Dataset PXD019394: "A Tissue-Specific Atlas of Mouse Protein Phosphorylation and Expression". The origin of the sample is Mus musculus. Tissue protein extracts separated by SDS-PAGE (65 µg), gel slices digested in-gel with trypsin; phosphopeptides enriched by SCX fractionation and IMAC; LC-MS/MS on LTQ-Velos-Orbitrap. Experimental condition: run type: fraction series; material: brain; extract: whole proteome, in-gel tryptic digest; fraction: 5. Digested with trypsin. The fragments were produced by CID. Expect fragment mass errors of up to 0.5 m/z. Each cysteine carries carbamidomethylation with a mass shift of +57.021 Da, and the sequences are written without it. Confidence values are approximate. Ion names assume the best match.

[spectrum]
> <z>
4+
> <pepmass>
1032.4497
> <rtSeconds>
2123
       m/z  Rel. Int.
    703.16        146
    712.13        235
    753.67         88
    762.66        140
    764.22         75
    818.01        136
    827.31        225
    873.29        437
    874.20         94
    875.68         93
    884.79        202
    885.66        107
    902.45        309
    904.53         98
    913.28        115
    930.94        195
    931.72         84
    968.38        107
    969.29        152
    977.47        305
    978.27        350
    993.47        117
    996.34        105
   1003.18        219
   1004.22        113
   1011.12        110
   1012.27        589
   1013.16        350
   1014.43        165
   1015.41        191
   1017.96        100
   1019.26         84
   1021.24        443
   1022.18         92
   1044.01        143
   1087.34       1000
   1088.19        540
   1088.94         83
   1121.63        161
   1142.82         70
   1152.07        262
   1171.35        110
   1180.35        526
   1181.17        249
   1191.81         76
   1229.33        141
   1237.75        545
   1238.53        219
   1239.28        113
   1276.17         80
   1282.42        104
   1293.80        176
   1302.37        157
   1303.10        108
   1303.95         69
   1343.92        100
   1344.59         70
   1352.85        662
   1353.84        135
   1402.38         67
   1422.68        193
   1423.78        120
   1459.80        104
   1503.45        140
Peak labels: 1044.01 y19^2+ | 1087.34 y20^2+ +S | 1152.07 y21^2+ +E | 1180.35 y22^2+ +G | 1352.85 y25^2+ +TED | 902.45 y25^3+ | 764.22 b7 | 993.47 b9 +TQ | 1121.63 b10 +Q | 1422.68 b13 +SDV | 712.13 b13^2+ | 977.47 b18^2+ | 1021.24 b19^2+ +S | 1191.81 b22^2+ +PED | 762.66 b14^2+ or y21-18^3+ | 1423.78 b13 iso1
Best hit: HQPGQESTQQSDVTEDGESPEDPSGTEGQ(+0.98)LSEEEKPEK
ID confidence: 70%
Other candidates: anything else (confidence 30%)
Measured neutral mass: 4125.770 Da